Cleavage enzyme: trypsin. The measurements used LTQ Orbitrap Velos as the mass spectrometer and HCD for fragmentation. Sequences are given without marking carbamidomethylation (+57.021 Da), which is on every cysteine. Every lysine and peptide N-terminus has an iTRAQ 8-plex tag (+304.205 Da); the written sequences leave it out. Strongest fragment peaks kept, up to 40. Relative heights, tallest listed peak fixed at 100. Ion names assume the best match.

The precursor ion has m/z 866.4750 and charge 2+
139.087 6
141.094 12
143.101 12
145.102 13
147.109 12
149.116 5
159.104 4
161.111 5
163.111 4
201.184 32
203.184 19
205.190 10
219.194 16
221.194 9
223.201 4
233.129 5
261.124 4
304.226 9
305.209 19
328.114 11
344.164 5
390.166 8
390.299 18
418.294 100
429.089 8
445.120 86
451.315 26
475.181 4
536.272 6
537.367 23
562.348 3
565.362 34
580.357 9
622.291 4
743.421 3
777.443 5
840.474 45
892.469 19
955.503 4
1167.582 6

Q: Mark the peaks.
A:
- y1 +K, 451.315
- y2 +E, 580.357
- y3 +Y, 743.421
- y4 +P, 840.474
- y5 +D, 955.503
- y7 +PD, 1167.582
- b1 +L, 418.294
- b2 +F, 565.362
- b4 +PD, 777.443
- b5 +D, 892.469
- y2-H2O, 562.348
- a1, 390.299
- a2, 537.367
- int PY-CO, 233.129
- int PY, 261.124
- int PDD, 328.114
- int PYE, 390.166
- int FPDD, 475.181
- tag ion, 305.209

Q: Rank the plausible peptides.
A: LFPDDPYEK, probability 99%